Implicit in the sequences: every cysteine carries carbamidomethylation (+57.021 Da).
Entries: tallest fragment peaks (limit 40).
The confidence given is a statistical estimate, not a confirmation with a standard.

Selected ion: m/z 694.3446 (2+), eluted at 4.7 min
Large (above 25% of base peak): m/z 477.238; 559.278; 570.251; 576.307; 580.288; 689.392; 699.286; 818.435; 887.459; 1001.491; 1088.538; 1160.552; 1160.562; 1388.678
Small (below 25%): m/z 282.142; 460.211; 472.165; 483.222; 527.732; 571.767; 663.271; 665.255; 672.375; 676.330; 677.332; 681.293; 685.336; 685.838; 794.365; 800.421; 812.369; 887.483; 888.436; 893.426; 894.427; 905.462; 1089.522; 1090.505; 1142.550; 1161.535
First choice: EVASNS(-h2o)ELVQSSR
Confidence in the match: 75%
Other contenders: EVASNSE(-h2o)LVQSSR (10%)
Localization is not certain.
Protein: Keratin, type I cytoskeletal 16 (KRT16, P08779); Observed mass: 1386.675 Da
Annotated peaks, taking the likeliest candidate:
* 282.142 = b3-H2O
* 460.211 = y4-NH3
* 477.238 = y4
* 483.222 = b5-H2O
* 559.278 = y5-NH3
* 570.251 = b6
* 571.767 = y11-NH3²⁺
* 576.307 = y5
* 580.288 = y11²⁺
* 672.375 = y6-NH3
* 681.293 = b7-H2O
* 685.336 = precursor-H2O²⁺
* 685.838 = precursor-NH3²⁺
* 689.392 = y6
* 699.286 = b7
* 794.365 = b8-H2O
* 800.421 = y7-H2O
* 812.369 = b8
* 818.435 = y7
* 887.459 = y8
* 893.426 = b9-H2O
* 894.427 = b9-NH3
* 1001.491 = y9
* 1088.538 = y10
* 1142.550 = y11-NH3

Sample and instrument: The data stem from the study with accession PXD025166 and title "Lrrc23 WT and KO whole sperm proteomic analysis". Sample origin: Mus musculus. The sample: material: sperm; genotype: Lrrc23 knockout; extract: urea lysate, trypsin digest. Proteolysis: trypsin. Instrument for these spectra: timsTOF Pro.